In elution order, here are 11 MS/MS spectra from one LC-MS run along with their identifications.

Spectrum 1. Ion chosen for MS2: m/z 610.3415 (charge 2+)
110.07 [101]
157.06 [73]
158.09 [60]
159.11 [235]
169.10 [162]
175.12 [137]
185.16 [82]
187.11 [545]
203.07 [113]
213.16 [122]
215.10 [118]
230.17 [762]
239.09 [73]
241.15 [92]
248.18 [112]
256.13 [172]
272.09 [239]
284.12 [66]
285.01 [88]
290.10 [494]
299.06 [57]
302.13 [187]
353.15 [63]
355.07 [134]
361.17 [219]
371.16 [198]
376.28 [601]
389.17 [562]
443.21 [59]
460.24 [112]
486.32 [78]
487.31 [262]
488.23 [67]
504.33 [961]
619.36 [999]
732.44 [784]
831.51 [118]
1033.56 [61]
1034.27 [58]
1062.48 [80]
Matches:
- VSSDVIDQK[+229.1629]: confident
Mods: a TMT 6/10/11-plex tag on K9
Intensity explained: 88%
Backbone bonds with an ion: 6 of 8
Fragment matches:
- 619.36: y3
- 504.33: y2
- 732.44: y4
- 230.17: tag ion
- 376.28: y1
- 389.17: b4
- 187.11: b2
- 290.10: internal SSD
- 487.31: y2-NH3
- 272.09: internal SSD-H2O
- 159.11: a2
- 361.17: a4
- 371.16: b4-H2O
- 302.13: internal SDV
- 256.13: b3-H2O
- 169.10: b2-H2O
- 213.16: internal VI
- 215.10: internal DV
- 831.51: y5
- 203.07: internal SD
- 460.24: a5
- 185.16: internal VI-CO
- 486.32: y2-H2O
- 488.23: b5
- 284.12: internal SDV-H2O
- 443.21: internal DVID

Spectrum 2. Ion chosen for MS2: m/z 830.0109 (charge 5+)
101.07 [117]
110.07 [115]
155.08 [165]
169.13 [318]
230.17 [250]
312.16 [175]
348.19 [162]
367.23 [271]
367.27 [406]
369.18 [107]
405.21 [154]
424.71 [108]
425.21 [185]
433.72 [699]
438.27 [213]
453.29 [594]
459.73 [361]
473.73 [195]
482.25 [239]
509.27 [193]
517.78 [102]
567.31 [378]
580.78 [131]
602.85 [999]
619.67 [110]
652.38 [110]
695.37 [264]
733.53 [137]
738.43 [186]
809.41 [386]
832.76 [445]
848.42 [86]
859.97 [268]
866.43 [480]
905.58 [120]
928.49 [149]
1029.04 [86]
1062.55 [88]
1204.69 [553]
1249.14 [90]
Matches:
- [+229.1629]-HAEQNGPVDGQGDNPGSQAAEHGADTAVPSDGDK[+229.1629]K[+229.1629] picked at isotope +2: fairly confident
Mods: a TMT 6/10/11-plex tag on the N-terminus, a TMT 6/10/11-plex tag on K34 and a TMT 6/10/11-plex tag on K35
Intensity explained: 86%
Backbone bonds with an ion: 15 of 34
Fragment matches:
- 602.85: y7²⁺
- 433.72: b6²⁺
- 453.29: y4²⁺
- 1204.69: y7
- 866.43: b6
- 832.76: y21³⁺
- 367.27: y2²⁺
- 809.41: b5
- 567.31: b3
- 367.23: b1
- 859.97: y13²⁺
- 695.37: b4
- 230.17: tag ion
- 482.25: b7²⁺
- 438.27: b2
- 473.73: b7-NH3²⁺
- 738.43: y10²⁺
- 425.21: b6-NH3²⁺
- 312.16: internal PVD
- 155.08: internal GP
- 348.19: b4²⁺
- 405.21: b5²⁺
- 733.53: y2
- 580.78: b9-NH3²⁺
- 905.58: y4
- 101.07: Imm-Q
- 110.07: Imm-H
- 652.38: y8²⁺
- 424.71: b6-H2O²⁺
- 369.18: internal GPVD
- 1062.55: b8
- 848.42: b6-H2O

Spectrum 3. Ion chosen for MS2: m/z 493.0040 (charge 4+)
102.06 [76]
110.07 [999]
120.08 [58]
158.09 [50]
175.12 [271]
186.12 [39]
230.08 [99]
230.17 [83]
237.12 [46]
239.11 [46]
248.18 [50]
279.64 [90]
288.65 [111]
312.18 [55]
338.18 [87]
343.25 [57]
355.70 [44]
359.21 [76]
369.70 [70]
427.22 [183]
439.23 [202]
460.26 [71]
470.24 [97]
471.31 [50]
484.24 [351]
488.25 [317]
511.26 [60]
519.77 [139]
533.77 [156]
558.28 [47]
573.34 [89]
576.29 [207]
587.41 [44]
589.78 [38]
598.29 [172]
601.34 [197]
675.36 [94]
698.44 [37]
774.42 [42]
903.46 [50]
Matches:
- [+229.1629]-EEIHN[+0.9840]NVEVVHTYR: fairly confident
- [+229.1629]-EEIHNN[+0.9840]VEVVHTYR: doubtful
Mods: a TMT 6/10/11-plex tag on the N-terminus and deamidation on N5
Intensity explained: 87%
Backbone bonds with an ion: 13 of 13
Fragment matches for the first candidate:
- 110.07: Imm-H
- 484.24: b6²⁺
- 488.25: b2
- 175.12: y1
- 576.29: y4
- 439.23: y3
- 601.34: b3
- 427.22: b5²⁺
- 598.29: b8²⁺
- 533.77: b7²⁺
- 288.65: y4²⁺
- 230.08: internal N[+0.9840]N
- 470.24: b2-H2O
- 675.36: y5
- 279.64: y4-H2O²⁺
- 573.34: a3
- 338.18: y2
- 230.17: tag ion
- 102.06: Imm-E
- 359.21: b1
- 460.26: a2
- 369.70: b4²⁺
- 903.46: y7
- 158.09: y1-NH3
- 558.28: y4-H2O
- 239.11: internal HT
- 774.42: y6
- 589.78: b8-NH3²⁺

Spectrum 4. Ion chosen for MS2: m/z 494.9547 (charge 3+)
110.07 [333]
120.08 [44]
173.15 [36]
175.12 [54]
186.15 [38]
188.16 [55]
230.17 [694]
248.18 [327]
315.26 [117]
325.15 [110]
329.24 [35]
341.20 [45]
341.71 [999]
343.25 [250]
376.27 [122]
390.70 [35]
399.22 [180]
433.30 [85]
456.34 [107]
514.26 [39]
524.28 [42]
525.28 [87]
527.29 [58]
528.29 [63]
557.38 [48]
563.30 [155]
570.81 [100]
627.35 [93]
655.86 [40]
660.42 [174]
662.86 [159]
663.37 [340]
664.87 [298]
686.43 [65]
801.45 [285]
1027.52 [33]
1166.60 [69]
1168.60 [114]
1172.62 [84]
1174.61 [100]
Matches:
- [+229.1629]-LITEDVQGK[+229.1629] and a sodium ion in place of a proton (+21.982 Da), position not fixed by the fragments: fairly confident
Fragment matches:
- 230.17: tag ion
- 343.25: b1
- 399.22: y5²⁺
- 660.42: y4
- 376.27: y1
- 315.26: a1
- 456.34: b2
- 570.81: y8²⁺
- 433.30: y2
- 686.43: b4
- 557.38: b3
- 514.26: y7²⁺
- 390.70: y5-NH3²⁺
- 1027.52: y7

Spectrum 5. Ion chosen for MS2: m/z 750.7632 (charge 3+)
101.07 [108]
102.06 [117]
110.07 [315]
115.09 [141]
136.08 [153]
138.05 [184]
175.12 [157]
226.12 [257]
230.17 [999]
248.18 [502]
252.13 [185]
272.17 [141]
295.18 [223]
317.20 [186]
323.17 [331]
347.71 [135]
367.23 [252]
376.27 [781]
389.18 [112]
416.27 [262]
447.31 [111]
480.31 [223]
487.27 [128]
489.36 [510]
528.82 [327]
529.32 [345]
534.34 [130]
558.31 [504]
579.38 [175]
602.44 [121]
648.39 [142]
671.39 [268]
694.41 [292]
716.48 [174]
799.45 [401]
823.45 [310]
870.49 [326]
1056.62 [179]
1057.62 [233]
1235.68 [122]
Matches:
- [+229.1629]-GEAALQAPPGAPPTLNSAK[+229.1629] picked at isotope +2: confident
Mods: a TMT 6/10/11-plex tag on the N-terminus and a TMT 6/10/11-plex tag on K19
Intensity explained: 56%
Backbone bonds with an ion: 10 of 18
Fragment matches:
- 230.17: tag ion
- 376.27: y1
- 558.31: b4
- 799.45: b6
- 529.32: y8²⁺ iso1
- 323.17: internal APPG
- 528.82: y8²⁺
- 870.49: b7
- 671.39: b5
- 226.12: internal PGA
- 1057.62: y8 iso1
- 252.13: internal PPG
- 1056.62: y8
- 648.39: y4
- 534.34: y3
- 487.27: b3
- 102.06: Imm-E
- 447.31: y2
- 101.07: Imm-Q

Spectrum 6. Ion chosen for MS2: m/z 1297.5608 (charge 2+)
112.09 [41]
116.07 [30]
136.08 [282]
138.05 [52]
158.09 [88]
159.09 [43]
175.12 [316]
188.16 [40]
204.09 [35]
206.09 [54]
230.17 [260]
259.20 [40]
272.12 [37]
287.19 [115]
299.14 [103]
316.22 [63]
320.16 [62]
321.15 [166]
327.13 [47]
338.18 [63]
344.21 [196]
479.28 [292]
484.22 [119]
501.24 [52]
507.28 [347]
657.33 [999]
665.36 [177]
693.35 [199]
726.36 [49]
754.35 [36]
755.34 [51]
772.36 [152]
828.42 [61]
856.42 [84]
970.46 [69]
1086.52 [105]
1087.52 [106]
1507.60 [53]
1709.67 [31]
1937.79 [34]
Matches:
- [+229.1629]-GGYWYNC[+57.0215]C[+57.0215]TDSNLN[+0.9840]GVYYR picked at isotope +2: fairly confident
Mods: a TMT 6/10/11-plex tag on the N-terminus, carbamidomethylation on C7, carbamidomethylation on C8 and deamidation on N14
Intensity explained: 92%
Backbone bonds with an ion: 12 of 18
Fragment matches:
- 657.33: y5
- 507.28: b3
- 175.12: y1
- 479.28: a3
- 136.08: Imm-Y
- 230.17: tag ion
- 693.35: b4
- 344.21: b2
- 665.36: a4
- 321.15: y2-NH3
- 772.36: y6
- 484.22: y3-NH3
- 287.19: b1
- 1087.52: y9 iso1
- 1086.52: y9
- 299.14: internal YY-CO
- 158.09: y1-NH3
- 856.42: b5
- 970.46: b6
- 316.22: a2
- 338.18: y2
- 320.16: internal GVY
- 828.42: a5
- 501.24: y3
- 755.34: y6-NH3
- 327.13: internal YY
- 159.09: Imm-W
- 112.09: Imm-R-NH3
- 259.20: a1
- 272.12: internal N[+0.9840]GV

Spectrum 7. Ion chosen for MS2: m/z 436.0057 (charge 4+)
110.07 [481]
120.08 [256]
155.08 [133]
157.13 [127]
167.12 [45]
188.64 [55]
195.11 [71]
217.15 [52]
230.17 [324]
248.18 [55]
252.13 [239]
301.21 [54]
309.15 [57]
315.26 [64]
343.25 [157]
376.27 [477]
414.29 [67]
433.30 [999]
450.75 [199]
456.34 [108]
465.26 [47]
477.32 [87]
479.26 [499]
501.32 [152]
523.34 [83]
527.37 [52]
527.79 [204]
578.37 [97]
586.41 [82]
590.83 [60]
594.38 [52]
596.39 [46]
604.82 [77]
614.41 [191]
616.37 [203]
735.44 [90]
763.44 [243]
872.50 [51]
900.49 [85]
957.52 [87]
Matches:
- [+229.1629]-ILC[+57.0215]FHGPPGVGK[+229.1629] picked at isotope +1: confident
Mods: a TMT 6/10/11-plex tag on the N-terminus, carbamidomethylation on C3 and a TMT 6/10/11-plex tag on K12
Intensity explained: 81%
Backbone bonds with an ion: 10 of 11
Fragment matches:
- 433.30: y2
- 479.26: b6²⁺
- 110.07: Imm-H
- 376.27: y1
- 230.17: tag ion
- 120.08: Imm-F
- 763.44: b4
- 252.13: internal GPP
- 527.79: b7²⁺
- 616.37: b3
- 450.75: b5²⁺
- 343.25: b1
- 155.08: internal GP
- 456.34: b2
- 735.44: a4
- 957.52: b6
- 900.49: b5
- 604.82: b9²⁺
- 195.11: internal PP
- 315.26: a1
- 309.15: internal GPPG
- 188.64: y1²⁺
- 217.15: y2²⁺
- 872.50: a5
- 167.12: internal PP-CO

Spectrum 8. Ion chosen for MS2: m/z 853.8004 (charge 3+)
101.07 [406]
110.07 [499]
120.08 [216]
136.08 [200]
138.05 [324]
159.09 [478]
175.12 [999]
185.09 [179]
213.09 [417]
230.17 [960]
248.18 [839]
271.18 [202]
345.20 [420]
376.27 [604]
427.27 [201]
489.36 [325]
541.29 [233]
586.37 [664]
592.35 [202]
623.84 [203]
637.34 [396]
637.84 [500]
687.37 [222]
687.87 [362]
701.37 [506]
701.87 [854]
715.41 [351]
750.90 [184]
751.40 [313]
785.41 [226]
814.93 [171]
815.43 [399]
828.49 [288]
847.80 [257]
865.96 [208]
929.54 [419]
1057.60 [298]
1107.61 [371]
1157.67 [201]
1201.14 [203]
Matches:
- [+229.1629]-DGRPFLQTEQVQTLEGGAILR picked at isotope +2: fairly confident
Mods: a TMT 6/10/11-plex tag on the N-terminus
Intensity explained: 59%
Backbone bonds with an ion: 9 of 20
Fragment matches:
- 175.12: y1
- 230.17: tag ion
- 701.87: b10²⁺ iso1
- 586.37: y6
- 701.37: b10²⁺
- 637.84: b9²⁺ iso1
- 345.20: b1
- 929.54: y9
- 101.07: Imm-Q
- 815.43: b12²⁺ iso1
- 637.34: b9²⁺
- 715.41: y7
- 751.40: b11²⁺ iso1
- 1057.60: y10
- 828.49: y8
- 541.29: b3-NH3
- 785.41: b5-NH3
- 120.08: Imm-F
- 271.18: y2-NH3
- 750.90: b11²⁺
- 814.93: b12²⁺

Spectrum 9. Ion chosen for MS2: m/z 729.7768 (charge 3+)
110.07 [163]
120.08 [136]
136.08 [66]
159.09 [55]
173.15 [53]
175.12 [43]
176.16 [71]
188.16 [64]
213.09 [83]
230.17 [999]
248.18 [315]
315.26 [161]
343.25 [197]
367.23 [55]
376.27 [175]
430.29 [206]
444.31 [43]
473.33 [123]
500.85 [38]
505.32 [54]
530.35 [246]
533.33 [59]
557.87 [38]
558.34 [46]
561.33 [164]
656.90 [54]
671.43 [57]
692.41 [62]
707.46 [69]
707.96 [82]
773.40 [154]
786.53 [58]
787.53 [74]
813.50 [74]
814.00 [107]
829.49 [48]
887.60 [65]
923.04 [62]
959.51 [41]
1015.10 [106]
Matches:
- [+229.1629]-ISMPDVSLNLK[+229.1629]GPK[+229.1629] picked at isotope +1: confident
Mods: a TMT 6/10/11-plex tag on the N-terminus, a TMT 6/10/11-plex tag on K11 and a TMT 6/10/11-plex tag on K14
Intensity explained: 64%
Backbone bonds with an ion: 11 of 13
Fragment matches:
- 230.17: tag ion
- 530.35: y3
- 430.29: b2
- 343.25: b1
- 376.27: y1
- 561.33: b3
- 315.26: a1
- 773.40: b5
- 473.33: y2
- 814.00: y11²⁺ iso1
- 707.96: y9²⁺ iso1
- 813.50: y11²⁺
- 707.46: y9²⁺
- 887.60: y4
- 533.33: a3
- 444.31: y4²⁺
- 959.51: b7
- 500.85: y5²⁺
- 557.87: y6²⁺

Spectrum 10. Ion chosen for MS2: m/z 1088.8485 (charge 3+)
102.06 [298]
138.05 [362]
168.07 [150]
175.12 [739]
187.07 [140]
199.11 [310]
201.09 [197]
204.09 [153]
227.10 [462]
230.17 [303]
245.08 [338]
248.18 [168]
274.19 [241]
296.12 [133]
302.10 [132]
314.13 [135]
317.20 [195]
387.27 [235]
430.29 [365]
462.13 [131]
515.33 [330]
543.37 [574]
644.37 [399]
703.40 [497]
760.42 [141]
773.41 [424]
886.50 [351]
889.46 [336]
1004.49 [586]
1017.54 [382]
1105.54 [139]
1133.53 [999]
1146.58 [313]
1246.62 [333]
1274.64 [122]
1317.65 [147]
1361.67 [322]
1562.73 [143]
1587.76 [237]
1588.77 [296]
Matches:
- [+229.1629]-SILC[+57.0215]GEDEIAEDNPESQEMLEEQLVR picked at isotope +2: confident
Mods: a TMT 6/10/11-plex tag on the N-terminus and carbamidomethylation on C4
Intensity explained: 92%
Backbone bonds with an ion: 22 of 25
Fragment matches:
- 1133.53: b8
- 175.12: y1
- 1004.49: b7
- 543.37: b3
- 703.40: b4
- 227.10: internal PE
- 773.41: y6
- 644.37: y5
- 1017.54: y8
- 430.29: b2
- 886.50: y7
- 245.08: internal ED
- 889.46: b6
- 1246.62: b9
- 515.33: y4
- 1361.67: y11
- 1146.58: y9
- 199.11: internal PE-CO
- 230.17: tag ion
- 102.06: Imm-E
- 1588.77: y13 iso1
- 274.19: y2
- 1587.76: y13
- 387.27: y3
- 201.09: internal AE
- 317.20: b1
- 1317.65: b10
- 760.42: b5
- 187.07: internal GE
- 1105.54: a8
- 314.13: internal PES
- 296.12: internal PES-H2O
- 302.10: internal GED
- 462.13: internal C[+57.0215]GED
- 1274.64: y10

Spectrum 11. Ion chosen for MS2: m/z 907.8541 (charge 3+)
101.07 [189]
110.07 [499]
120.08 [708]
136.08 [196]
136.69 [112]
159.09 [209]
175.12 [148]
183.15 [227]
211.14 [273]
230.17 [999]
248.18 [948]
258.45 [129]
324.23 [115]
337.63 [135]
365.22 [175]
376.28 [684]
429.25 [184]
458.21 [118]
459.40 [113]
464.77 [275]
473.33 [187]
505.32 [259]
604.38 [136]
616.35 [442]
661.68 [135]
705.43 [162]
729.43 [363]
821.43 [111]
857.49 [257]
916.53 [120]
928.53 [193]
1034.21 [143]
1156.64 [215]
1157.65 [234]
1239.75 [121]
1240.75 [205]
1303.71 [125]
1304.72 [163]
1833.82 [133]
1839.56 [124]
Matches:
- [+229.1629]-GDTLLQALDFLPLLM[+15.9949]QTVEK[+229.1629] picked at isotope +2: fairly confident
- [+229.1629]-GDTLLQALDFLP[+15.9949]LLMQTVEK[+229.1629] picked at isotope +2: doubtful
Mods: a TMT 6/10/11-plex tag on the N-terminus, oxidation on M15 and a TMT 6/10/11-plex tag on K20
Intensity explained: 55%
Backbone bonds with an ion: 10 of 19
Fragment matches for the first candidate:
- 230.17: tag ion
- 120.08: Imm-F
- 376.28: y1
- 616.35: b4
- 729.43: b5
- 505.32: y2
- 857.49: b6
- 1157.65: b9 iso1
- 1156.64: b9
- 1240.75: y9-CH4SO iso1
- 928.53: b7
- 101.07: Imm-Q
- 1304.72: b10 iso1
- 705.43: y4
- 604.38: y3
- 1303.71: b10
- 1239.75: y9-CH4SO
- 916.53: y6-CH4SO
- 324.23: internal LPL

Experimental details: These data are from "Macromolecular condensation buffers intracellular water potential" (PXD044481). Sample species: Mus musculus. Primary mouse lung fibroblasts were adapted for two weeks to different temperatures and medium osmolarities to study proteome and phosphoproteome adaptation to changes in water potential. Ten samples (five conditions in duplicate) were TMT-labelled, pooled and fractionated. Recorded for this sample: material: primary lung fibroblasts; tmt channels: control, hypoosmotic, hyperosmotic, low temperature, high temperature (duplicates) mixed in one run. Proteins were proteolysed with trypsin. Mass spectrometer: Q Exactive. Fragmentation method: HCD.